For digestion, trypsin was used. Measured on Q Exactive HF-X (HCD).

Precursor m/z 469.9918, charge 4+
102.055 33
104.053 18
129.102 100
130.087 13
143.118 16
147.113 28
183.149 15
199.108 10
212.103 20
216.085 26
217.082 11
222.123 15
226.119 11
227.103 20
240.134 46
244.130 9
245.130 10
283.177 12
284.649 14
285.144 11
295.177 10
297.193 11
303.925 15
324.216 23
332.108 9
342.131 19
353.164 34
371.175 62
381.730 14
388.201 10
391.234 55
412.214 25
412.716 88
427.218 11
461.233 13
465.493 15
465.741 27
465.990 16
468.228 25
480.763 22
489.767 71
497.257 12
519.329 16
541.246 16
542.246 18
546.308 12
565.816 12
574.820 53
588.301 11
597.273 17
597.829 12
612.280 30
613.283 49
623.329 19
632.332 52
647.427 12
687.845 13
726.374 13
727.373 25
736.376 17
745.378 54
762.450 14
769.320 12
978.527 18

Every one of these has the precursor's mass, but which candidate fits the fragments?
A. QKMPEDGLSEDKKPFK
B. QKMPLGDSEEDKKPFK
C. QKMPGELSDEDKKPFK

Candidate A: QKMPEDGLSEDKKPFK. b and y ions matched to peaks: 15 for A, 11 for B and 10 for C.

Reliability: 0.99
Identified fragments:
129.10 y1-18
489.77 y8^2
371.18 b3-17
391.23 y3
745.38 y13^2
574.82 y10^2
632.33 y11^2
240.13 b2-17
102.06 E immonium
147.11 y1
465.74 prec-17^4
468.23 b4-17
324.22 y5^2
480.76 y8-18^2
227.10 internal PE
342.13 internal PED
623.33 y11-18^2
104.05 M immonium
978.53 y8
736.38 y13-18^2
597.27 b5-17
519.33 y4
465.99 prec-17^4 isotope
465.49 prec-18^4
762.45 y6
381.73 y6^2
130.09 y1-17
687.85 y12-18^2
647.43 y5
497.26 y13^3
546.31 y9^2
565.82 y10-18^2
769.32 b7-17
217.08 internal SE
199.11 internal PE-28
245.13 internal PF
388.20 b3
244.13 internal DK
332.11 internal SED